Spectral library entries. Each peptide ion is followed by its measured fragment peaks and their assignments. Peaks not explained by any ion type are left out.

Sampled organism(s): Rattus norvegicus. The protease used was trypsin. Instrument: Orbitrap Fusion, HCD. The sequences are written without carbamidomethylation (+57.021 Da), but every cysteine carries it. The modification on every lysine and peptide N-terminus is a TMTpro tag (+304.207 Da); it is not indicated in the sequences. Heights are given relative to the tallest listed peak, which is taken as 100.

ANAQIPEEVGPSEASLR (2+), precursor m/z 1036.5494
1270.625; 100 y12 / 689.390; 93 b4 / 802.473; 53 b5 / 376.251; 33 b1 / 490.294; 25 b2
561.331; 25 b3 / 915.488; 23 y9 / 305.214; 22 cleaved tag / 816.420; 21 y8 / 175.119; 19 y1
661.394; 18 a4 / 446.272; 18 y4 / 1383.708; 16 y13 / 1044.530; 13 y10 / 348.256; 13 a1
774.478; 12 a5 / 533.336; 9 a3 / 1028.037; 9 parent-NH3++ / 759.399; 8 y7 / 356.145; 7 int(PEE)
672.363; 6 b4-NH3 / 1582.808; 6 y15 / 1696.848; 6 y16 / 799.395; 5 y8-NH3 / 1157.615; 4 b8
462.300; 4 a2 / 1252.613; 4 y12-H2O / 785.446; 4 b5-NH3 / 314.146; 4 int(NAQ) / 1494.749; 4 y14-NH3
1027.546; 4 parent-H2O++ / 1256.680; 3 b9 / 1026.519; 3 y10-H2O / 575.315; 2 y5 / 455.214; 2 int(PEEV)
1173.572; 2 y11 / 158.092; 2 y1-NH3 / 1679.812; 2 y16-NH3 / 1129.615; 2 a8
ID confidence: confident